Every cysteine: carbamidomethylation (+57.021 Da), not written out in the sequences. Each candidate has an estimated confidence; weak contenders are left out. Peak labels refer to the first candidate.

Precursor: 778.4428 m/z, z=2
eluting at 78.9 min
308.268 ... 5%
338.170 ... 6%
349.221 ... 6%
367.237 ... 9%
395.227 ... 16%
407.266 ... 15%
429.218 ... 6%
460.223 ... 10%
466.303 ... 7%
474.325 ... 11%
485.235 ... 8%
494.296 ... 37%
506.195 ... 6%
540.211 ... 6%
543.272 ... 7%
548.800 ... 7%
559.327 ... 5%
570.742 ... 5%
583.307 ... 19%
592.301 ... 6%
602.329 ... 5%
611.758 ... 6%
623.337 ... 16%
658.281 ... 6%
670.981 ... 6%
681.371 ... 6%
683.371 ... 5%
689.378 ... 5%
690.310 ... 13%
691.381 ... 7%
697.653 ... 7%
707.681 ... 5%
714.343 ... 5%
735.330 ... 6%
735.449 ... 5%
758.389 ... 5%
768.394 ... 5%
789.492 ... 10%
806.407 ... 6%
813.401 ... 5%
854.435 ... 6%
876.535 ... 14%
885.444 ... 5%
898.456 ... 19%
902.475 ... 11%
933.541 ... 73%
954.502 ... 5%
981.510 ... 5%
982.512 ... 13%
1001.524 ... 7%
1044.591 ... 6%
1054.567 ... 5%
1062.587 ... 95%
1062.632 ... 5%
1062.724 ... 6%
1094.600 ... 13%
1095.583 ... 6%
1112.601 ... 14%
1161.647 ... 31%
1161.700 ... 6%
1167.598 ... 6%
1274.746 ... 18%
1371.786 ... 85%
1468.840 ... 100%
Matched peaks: 1468.840: y14; 1062.587: y10; 1371.786: y13; 933.541: y9; 494.296: b5; 1161.647: y11; 583.307: PLVEGS internal; 1274.746: y12; 395.227: b4; 623.337: b6; 407.266: PPLV internal; 474.325: y4; 789.492: y7; 466.303: a5
Suggested sequence: SPPLVEGSMALTILK (50%); SPPLVEGSMALTIIK (50%)
Precursor neutral mass: 1554.871 Da

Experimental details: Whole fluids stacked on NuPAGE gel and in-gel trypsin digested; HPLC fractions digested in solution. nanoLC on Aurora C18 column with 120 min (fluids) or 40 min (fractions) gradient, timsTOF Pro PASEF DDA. The proteins underwent trypsin digestion. Run on timsTOF Pro.